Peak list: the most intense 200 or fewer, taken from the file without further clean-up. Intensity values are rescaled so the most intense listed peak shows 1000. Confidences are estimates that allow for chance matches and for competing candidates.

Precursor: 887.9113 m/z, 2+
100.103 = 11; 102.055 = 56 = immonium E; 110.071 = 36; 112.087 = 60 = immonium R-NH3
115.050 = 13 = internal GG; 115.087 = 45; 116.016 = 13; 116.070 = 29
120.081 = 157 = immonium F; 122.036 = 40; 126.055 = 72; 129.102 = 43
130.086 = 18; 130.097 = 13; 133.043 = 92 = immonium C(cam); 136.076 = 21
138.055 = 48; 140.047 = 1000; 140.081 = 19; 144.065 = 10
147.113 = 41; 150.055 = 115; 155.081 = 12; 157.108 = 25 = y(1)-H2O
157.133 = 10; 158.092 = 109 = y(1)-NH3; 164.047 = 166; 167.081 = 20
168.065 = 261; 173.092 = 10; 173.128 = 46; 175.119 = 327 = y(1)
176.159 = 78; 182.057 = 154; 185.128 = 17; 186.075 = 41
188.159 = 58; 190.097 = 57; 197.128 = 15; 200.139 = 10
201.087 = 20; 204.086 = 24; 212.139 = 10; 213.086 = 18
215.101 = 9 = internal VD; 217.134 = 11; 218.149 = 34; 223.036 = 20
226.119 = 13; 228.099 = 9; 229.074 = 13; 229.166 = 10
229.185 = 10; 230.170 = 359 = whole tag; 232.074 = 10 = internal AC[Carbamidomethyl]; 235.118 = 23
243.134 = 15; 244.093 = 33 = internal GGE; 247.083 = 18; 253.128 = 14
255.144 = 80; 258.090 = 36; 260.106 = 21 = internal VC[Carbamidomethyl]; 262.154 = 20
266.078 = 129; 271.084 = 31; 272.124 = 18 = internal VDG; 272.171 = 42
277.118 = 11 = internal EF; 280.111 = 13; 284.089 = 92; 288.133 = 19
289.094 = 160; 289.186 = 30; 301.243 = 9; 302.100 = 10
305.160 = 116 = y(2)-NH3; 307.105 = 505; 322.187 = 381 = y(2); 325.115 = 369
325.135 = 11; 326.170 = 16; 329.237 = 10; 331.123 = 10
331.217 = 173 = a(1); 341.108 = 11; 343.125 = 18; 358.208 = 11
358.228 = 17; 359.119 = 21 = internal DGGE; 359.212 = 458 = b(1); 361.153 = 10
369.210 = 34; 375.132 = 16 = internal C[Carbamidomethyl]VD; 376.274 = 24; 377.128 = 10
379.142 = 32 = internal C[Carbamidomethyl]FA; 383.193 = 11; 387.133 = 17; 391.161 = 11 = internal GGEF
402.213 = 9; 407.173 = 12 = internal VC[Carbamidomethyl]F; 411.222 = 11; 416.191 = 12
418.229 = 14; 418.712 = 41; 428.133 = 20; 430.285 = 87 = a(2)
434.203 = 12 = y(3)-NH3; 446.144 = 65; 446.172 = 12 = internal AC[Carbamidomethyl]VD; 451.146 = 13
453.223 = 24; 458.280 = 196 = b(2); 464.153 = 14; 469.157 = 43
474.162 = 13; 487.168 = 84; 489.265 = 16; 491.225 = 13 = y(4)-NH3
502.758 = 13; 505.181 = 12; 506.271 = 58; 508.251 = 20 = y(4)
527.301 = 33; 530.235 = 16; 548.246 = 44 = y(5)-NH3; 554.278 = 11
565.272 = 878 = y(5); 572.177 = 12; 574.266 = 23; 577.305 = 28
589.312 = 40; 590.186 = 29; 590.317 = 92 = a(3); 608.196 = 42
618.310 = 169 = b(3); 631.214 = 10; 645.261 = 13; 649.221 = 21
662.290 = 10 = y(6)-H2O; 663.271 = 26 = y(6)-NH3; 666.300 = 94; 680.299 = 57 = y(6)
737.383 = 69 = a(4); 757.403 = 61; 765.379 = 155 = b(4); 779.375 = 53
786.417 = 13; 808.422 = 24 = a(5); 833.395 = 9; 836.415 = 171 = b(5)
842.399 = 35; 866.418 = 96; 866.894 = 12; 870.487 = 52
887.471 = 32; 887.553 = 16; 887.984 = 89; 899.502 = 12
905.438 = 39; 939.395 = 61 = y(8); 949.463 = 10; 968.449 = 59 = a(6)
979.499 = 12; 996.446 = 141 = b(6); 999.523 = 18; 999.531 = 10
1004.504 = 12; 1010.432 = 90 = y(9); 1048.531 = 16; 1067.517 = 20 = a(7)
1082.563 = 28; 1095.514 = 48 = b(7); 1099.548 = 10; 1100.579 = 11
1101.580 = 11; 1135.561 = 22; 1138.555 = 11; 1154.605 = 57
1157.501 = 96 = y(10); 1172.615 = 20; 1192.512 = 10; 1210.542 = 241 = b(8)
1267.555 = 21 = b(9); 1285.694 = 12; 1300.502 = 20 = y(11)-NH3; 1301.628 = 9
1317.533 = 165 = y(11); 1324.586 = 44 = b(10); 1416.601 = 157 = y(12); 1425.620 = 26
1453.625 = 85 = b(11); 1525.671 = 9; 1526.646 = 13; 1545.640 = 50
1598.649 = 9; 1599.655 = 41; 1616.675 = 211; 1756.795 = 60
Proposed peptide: [TMT6plex]-EVC[Carbamidomethyl]FAC[Carbamidomethyl]VDGGEFR
Confidence: firm
Runners-up: n/a
Elemental formula: C73[13C]4H116N19[15N]O24S2; Explained intensity: 47%; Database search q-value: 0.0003; Protein: Clathrin heavy chain (NEMVEDRAFT_v1g163153, A7RVC0); Taxon: Nematostella vectensis; Neutral mass: 1773.808 Da

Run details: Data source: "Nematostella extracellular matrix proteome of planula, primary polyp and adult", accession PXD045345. Biological source: Nematostella vectensis. Conditions of this sample: material: decellularized mesoglea (extracellular matrix). The peptides result from digestion with trypsin. The experiment used Q Exactive as its mass spectrometer.